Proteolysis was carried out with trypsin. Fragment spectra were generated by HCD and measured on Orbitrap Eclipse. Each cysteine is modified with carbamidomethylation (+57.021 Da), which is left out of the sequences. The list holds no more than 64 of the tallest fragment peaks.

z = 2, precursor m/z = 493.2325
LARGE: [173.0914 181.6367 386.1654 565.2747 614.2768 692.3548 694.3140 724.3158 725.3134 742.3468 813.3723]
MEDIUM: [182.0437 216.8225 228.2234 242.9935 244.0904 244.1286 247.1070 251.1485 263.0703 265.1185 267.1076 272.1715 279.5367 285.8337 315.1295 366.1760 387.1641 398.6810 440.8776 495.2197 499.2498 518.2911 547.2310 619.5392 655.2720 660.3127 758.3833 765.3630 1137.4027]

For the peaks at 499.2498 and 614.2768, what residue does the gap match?
A gap of 115.0270 fits aspartate (D), residue mass 115.0269.

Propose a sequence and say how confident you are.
{"TAAQDIHET": "almost certain"}

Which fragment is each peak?
m/z 813.3723: y(7)+
m/z 173.0914: b(2)+
m/z 386.1654: y(3)+
m/z 614.2768: y(5)+
m/z 725.3134: y(6)-NH3+
m/z 495.2197: int. DIHE
m/z 499.2498: y(4)+
m/z 315.1295: int. AQD
m/z 267.1076: int. HE
m/z 251.1485: int. IH
m/z 366.1760: int. DIH
m/z 244.1286: b(3)+
m/z 244.0904: int. QD

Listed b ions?
b2 and b3.